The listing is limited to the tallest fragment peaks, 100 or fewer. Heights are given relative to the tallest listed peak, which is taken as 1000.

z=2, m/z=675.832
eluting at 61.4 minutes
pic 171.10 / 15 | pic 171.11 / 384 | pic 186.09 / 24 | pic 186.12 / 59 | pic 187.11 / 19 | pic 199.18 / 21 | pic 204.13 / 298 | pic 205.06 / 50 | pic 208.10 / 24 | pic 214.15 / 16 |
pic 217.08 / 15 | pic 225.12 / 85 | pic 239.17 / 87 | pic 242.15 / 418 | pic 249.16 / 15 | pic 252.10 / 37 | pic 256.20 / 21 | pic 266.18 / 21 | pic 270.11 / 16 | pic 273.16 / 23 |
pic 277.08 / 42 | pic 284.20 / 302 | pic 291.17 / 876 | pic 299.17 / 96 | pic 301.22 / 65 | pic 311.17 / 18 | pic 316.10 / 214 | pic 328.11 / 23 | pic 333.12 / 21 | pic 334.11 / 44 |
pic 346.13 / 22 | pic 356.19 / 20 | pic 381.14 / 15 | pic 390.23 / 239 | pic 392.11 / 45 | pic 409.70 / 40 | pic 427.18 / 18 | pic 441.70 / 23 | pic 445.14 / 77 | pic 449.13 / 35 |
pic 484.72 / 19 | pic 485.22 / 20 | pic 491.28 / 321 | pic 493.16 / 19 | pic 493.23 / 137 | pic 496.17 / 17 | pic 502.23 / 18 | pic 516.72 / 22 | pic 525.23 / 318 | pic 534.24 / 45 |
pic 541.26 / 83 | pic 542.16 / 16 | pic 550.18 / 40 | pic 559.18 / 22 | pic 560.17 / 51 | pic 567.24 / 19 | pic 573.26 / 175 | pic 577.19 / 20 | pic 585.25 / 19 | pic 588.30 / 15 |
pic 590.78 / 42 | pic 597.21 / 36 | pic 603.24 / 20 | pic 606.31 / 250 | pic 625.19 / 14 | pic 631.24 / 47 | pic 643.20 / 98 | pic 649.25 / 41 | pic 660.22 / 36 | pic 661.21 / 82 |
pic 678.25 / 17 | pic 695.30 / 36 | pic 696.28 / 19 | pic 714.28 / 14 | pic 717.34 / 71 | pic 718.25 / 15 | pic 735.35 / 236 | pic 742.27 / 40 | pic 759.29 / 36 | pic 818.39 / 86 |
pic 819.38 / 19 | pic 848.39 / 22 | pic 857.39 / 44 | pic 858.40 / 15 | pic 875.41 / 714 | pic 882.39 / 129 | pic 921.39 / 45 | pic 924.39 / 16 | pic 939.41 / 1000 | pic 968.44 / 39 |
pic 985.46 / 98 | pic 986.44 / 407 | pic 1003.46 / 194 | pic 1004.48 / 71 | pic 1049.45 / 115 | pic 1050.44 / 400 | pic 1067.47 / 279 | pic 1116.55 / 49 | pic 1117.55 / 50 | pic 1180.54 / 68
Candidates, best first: {"GLIQGM(+15.99)EDTVSGK": "99%"}
Modified residues: oxidation on M6
Theoretical neutral mass: 1349.6497 Da
Cleavages seen: 10 of 12
Protein match: Elongation factor G 1 (fusA, Q9HWD2)
Taxon: Pseudomonas aeruginosa
Observed mass: 1349.649 Da
Annotated peaks:
ion	m/z
y9	939.41
y3	291.17
y9-CH4SO	875.41
internal IQ	242.15
y10-NH3	1050.44
b2	171.11
y5	491.28
y10-H2O 2+	525.23
b3	284.20
y2	204.13
y10	1067.47
y6	606.31
y4	390.23
y7	735.35
internal GM(+15.99)E-H2O	316.10
y8	882.39
y10-H2O	1049.45
internal IQG	299.17
y8-CH4SO	818.39
y7-H2O	717.34
y11	1180.54
y2-H2O	186.12
y11-CH4SO M+1	1117.55
internal GM(+15.99)	205.06
y11-CH4SO	1116.55
internal M(+15.99)ED	392.11
y10 2+	534.24
y9-H2O	921.39
internal GM(+15.99)E	334.11
y11 2+	590.78
internal M(+15.99)E	277.08
y8-CH4SO 2+	409.70
internal GM(+15.99)ED	449.13
internal QG	186.09
internal EDT-H2O	328.11
y8 2+	441.70
y3-H2O	273.16
internal EDT	346.13
internal QGM(+15.99)	333.12
a3	256.20
b3-H2O	266.18
internal M(+15.99)EDT	493.16
y2-NH3	187.11
y10-CH4SO 2+	502.23
internal IQ-CO	214.15
internal DT	217.08
y6-H2O	588.30

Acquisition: The sample was sourced from Pseudomonas aeruginosa PAO1. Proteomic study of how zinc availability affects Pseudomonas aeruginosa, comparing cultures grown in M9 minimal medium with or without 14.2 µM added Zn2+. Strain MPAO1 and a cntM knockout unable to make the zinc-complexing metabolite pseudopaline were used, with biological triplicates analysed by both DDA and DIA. The sample: material: cells; medium: M9 minimal medium; time: 16 h (mid-log phase). Digestion protease: trypsin. MS instrument: Q Exactive.